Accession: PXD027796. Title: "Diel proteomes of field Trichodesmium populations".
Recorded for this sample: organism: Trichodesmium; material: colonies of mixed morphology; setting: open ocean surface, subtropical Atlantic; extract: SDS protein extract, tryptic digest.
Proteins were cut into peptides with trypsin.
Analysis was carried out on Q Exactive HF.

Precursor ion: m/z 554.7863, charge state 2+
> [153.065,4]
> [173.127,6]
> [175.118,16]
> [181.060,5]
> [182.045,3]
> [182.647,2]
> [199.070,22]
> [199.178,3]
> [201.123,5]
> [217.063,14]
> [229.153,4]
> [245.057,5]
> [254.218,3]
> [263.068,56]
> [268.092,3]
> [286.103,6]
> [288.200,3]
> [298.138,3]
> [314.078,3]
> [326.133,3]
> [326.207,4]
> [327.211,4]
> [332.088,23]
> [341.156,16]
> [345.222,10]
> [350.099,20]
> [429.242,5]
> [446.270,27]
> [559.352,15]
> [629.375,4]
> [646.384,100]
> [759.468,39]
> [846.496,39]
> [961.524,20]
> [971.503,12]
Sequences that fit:
#1 M[Oxidation]DSISITGIR: near certain
Mods: oxidation on M1
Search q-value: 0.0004
Precursor neutral mass: 1107.558 Da
Stretches of unproven order: none
Interpreted peaks: 173.13 is SI-CO internal; 175.12 is y1; 199.07 is b2-CH4SO; 201.12 is SI internal; 245.06 is b2-H2O; 263.07 is b2; 286.10 is b3-CH4SO; 288.20 is y2; 327.21 is y3-H2O; 332.09 is b3-H2O; 345.22 is y3; 350.10 is b3; 429.24 is y4-NH3; 446.27 is y4; 559.35 is y5; 646.38 is y6; 759.47 is y7; 846.50 is y8; 961.52 is y9